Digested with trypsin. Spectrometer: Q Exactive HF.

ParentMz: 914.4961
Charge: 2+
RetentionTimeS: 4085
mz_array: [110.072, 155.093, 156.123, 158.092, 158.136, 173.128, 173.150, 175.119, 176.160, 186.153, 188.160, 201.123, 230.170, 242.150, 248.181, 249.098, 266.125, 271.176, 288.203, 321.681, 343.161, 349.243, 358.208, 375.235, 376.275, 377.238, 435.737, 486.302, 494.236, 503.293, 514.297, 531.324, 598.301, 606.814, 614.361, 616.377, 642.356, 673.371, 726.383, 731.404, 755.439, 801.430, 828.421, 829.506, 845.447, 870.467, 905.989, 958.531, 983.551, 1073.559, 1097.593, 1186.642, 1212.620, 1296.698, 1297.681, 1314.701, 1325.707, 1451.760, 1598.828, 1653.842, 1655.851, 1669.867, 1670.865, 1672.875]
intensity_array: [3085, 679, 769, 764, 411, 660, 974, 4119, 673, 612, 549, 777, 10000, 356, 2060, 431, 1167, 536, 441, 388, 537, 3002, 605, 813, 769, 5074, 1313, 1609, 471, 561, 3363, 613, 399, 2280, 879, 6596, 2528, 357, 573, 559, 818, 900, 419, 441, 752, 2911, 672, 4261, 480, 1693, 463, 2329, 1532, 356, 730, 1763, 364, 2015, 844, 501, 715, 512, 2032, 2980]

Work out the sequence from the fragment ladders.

The uncharged mass of the precursor at m/z 914.4961 (2+) is 1826.978 Da.

The y-ion series, read from the C-terminus, with a start of 19.018 (water plus a proton):
y1 175.119: +156.101 = R
y2 288.203: +113.084 = L/I
y3 375.235: +87.032 = S
y4 503.293: +128.058 = Q
y5 616.377: +113.084 = L/I
y6 731.404: +115.027 = D
y7 845.447: +114.043 = N
y8 958.531: +113.084 = L/I
y9 1073.559: +115.028 = D
y10 1186.642: +113.083 = L/I
y11 1314.701: +128.059 = Q
y12 1451.760: +137.059 = H
End of the y ladder to MH+: 376.22 = F with the terminal +229.16

b ladder as read from the N-terminus, with a proton (1.007) as the base:
b1 377.238: +376.231 = F with the terminal +229.16
b2 514.297: +137.059 = H
b3 642.356: +128.059 = Q
b4 755.439: +113.083 = L/I
b5 870.467: +115.028 = D
b6 983.551: +113.084 = L/I
b7 1097.593: +114.042 = N
b8 1212.620: +115.027 = D
b9 1325.707: +113.087 = L/I

Answer: the peptide is [+229.1629]-FHQLDINDLQSIR, with calculated mass 1826.984 Da. The mass differences alone cannot distinguish L from I.

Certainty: 99%
Peak labels: 110.072 (imm. H) | 158.092 (y1-NH3) | 173.128 (int SI-CO) | 175.119 (y1) | 201.123 (int SI) | 230.170 (whole tag) | 242.150 (int QL) | 266.125 (int HQ) | 271.176 (y2-NH3) | 288.203 (y2) | 343.161 (int DIN) | 349.243 (a1) | 358.208 (y3-NH3) | 375.235 (y3) | 377.238 (b1) | 486.302 (a2) | 494.236 (int HQLD) | 503.293 (y4) | 514.297 (b2) | 598.301 (b8-NH3^2+) | 606.814 (b8^2+) | 614.361 (a3) | 616.377 (y5) | 642.356 (b3) | 726.383 (y12^2+) | 731.404 (y6) | 755.439 (b4) | 828.421 (y7-NH3) | 845.447 (y7) | 870.467 (b5) | 905.989 (precursor-NH3^2+) | 958.531 (y8) | 983.551 (b6) | 1073.559 (y9) | 1097.593 (b7) | 1186.642 (y10) | 1212.620 (b8) | 1296.698 (y11-H2O) | 1297.681 (y11-NH3) | 1314.701 (y11) | 1325.707 (b9) | 1451.760 (y12)